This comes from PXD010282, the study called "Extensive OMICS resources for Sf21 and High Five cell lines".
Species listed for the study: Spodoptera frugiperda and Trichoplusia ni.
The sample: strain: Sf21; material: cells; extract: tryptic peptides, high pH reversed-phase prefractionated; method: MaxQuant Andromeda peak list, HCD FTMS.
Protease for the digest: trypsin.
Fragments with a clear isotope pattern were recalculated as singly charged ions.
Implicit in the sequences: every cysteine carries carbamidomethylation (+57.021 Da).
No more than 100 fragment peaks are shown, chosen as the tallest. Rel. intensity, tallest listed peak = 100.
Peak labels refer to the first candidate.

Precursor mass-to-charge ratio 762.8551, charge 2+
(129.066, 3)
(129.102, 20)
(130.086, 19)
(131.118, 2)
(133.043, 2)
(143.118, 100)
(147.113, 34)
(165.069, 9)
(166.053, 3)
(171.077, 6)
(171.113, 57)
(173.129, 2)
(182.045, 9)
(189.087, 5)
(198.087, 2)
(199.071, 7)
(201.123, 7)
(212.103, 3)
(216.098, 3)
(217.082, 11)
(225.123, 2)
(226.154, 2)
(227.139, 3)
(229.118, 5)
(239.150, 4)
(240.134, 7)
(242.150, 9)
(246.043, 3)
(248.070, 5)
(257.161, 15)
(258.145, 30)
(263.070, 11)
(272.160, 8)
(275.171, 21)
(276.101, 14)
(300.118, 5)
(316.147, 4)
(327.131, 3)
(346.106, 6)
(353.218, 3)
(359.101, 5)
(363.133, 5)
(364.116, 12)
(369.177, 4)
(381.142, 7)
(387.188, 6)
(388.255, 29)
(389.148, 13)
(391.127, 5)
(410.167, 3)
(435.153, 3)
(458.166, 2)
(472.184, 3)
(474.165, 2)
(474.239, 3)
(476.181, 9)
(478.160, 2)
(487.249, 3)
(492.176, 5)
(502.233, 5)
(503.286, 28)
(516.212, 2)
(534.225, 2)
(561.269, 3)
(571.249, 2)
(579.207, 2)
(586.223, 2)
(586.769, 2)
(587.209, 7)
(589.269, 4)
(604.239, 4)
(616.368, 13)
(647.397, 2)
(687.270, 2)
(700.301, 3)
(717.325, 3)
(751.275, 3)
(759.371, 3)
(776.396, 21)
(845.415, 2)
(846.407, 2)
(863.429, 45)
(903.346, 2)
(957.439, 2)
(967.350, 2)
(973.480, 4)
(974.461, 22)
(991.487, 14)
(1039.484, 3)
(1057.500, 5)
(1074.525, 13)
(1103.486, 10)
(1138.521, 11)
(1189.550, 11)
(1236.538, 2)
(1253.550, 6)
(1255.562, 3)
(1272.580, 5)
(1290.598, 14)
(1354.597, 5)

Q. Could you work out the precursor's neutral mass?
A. M = (m/z − 1.00728) × 2 = 1523.696 Da.

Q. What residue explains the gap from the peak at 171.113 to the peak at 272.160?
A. It works out to 101.047, which fits threonine (T) (residue mass 101.048).

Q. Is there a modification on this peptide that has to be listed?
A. Yes. To report: oxidation on M5.

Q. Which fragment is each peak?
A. 147.113 y1, 275.171 y2, 388.255 y3, 503.286 y4, 616.368 y5, 776.396 y6, 863.429 y7, 991.487 y8, 1138.521 y9, 1253.550 y10, 1354.597 y11, 171.113 b2, 272.160 b3, 387.188 b4, 534.225 b5, 129.102 y1-H2O, 130.086 y1-NH3, 257.161 y2-H2O, 258.145 y2-NH3, 759.371 y6-NH3, 845.415 y7-H2O, 846.407 y7-NH3, 973.480 y8-H2O, 974.461 y8-NH3, 1074.525 y9-CH4SO, 1189.550 y10-CH4SO, 1290.598 y11-CH4SO, 369.177 b4-H2O, 516.212 b5-H2O, 143.118 a2, 173.129 int. VT-CO, 189.087 int. TD-CO, 198.087 int. QS-H2O, 199.071 int. TD-H2O, 201.123 int. VT, 216.098 int. QS, 217.082 int. TD, 229.118 int. LD, 242.150 int. LQ, 248.070 int. SC, 263.070 int. DM[+15.9949], 276.101 int. M[+15.9949]Q, 346.106 int. TDM[+15.9949]-H2O, 363.133 int. M[+15.9949]QS, 364.116 int. TDM[+15.9949], 389.148 int. CLD, 391.127 int. DM[+15.9949]Q, 476.181 int. SCLD, 478.160 int. DM[+15.9949]QS, 492.176 int. TDM[+15.9949]Q, 502.233 int. CLDL, 133.043 immonium C(cam)

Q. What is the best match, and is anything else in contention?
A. AVTDM[+15.9949]QSCLDLQK 99%

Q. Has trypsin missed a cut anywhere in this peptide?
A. Missed cleavages: none.